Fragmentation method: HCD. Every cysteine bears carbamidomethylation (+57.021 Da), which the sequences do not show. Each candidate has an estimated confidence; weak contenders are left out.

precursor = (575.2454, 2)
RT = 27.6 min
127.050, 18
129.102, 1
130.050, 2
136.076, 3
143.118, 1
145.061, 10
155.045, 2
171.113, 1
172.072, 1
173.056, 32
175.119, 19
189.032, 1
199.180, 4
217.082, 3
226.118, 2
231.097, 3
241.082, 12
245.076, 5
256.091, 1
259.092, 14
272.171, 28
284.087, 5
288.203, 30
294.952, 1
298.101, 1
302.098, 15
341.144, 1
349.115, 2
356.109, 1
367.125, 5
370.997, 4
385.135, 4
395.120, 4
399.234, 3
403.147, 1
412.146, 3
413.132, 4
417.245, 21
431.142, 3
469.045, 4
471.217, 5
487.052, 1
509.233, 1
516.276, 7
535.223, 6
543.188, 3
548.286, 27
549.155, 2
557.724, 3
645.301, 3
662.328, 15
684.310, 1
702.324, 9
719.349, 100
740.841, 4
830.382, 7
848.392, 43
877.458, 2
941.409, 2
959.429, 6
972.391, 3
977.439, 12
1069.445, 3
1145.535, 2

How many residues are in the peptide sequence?
10 residues in total.

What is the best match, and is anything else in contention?
GDEEGNMELR
Conf.: 99%
Competing matches: none in contention

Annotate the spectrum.
- 145.061: a2
- 155.045: b2-H2O
- 172.072: internal-GN
- 173.056: b2
- 175.119: y1
- 217.082: internal-DE-CO
- 231.097: internal-EE-CO
- 241.082: internal-EE-H2O
- 245.076: internal-DE
- 259.092: internal-EE
- 284.087: b3-H2O
- 288.203: y2
- 302.098: b3
- 399.234: y3-H2O
- 403.147: a4
- 413.132: b4-H2O
- 417.245: y3
- 431.142: b4
- 548.286: y4
- 645.301: y5-NH3
- 662.328: y5
- 702.324: y6-NH3
- 719.349: y6
- 830.382: y7-H2O
- 848.392: y7
- 959.429: y8-H2O
- 977.439: y8

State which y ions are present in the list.
y1, y2, y3, y4, y5, y6, y7 and y8.